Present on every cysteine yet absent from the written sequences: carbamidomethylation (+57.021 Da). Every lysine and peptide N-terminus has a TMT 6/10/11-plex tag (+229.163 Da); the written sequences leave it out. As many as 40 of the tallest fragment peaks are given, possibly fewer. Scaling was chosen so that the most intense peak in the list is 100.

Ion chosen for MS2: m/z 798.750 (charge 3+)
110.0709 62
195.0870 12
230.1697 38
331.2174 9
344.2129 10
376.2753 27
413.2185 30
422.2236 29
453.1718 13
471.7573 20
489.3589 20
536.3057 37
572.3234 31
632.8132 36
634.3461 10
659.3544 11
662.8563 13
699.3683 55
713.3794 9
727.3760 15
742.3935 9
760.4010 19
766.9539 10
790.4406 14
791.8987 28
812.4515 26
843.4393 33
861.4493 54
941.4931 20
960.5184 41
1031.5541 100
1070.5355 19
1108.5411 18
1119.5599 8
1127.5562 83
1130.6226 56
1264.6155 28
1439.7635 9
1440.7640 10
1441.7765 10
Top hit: NLDSTTVAVHGEEIYCK
Conf.: 0.99
Also possible: none in contention
Modified residues: only the fixed ones; Elemental formula: C98[13C]8H170N24[15N]2O34S; Theoretical neutral mass: 2393.2303 Da; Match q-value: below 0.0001; Organism: Felis catus; Observed mass: 2393.228 Da
Matched peaks:
110.0709 62 immonium H
195.0870 12 int. HG
230.1697 38 tag ion
331.2174 9 n/a
344.2129 10 b1
376.2753 27 y1
413.2185 30 n/a
422.2236 29 n/a
453.1718 13 int. HGEE
471.7573 20 n/a
489.3589 20 n/a
536.3057 37 y2
572.3234 31 b3
632.8132 36 y8(2+)
634.3461 10 b10(2+)
659.3544 11 b4
662.8563 13 b11(2+)
699.3683 55 y3
713.3794 9 n/a
727.3760 15 b12(2+)
742.3935 9 b5-H2O
760.4010 19 b5
766.9539 10 n/a
790.4406 14 n/a
791.8987 28 b13(2+)
812.4515 26 y4
843.4393 33 b6-H2O
861.4493 54 b6
941.4931 20 y5
960.5184 41 b7
1031.5541 100 b8
1070.5355 19 y6
1108.5411 18 n/a
1119.5599 8 n/a
1127.5562 83 y7
1130.6226 56 b9
1264.6155 28 y8
1439.7635 9 n/a
1440.7640 10 n/a
1441.7765 10 n/a

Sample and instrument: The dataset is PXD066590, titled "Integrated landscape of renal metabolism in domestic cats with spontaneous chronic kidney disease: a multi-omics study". Biological source: Felis catus. Digested with trypsin. For these measurements the instrument was Orbitrap Fusion Lumos.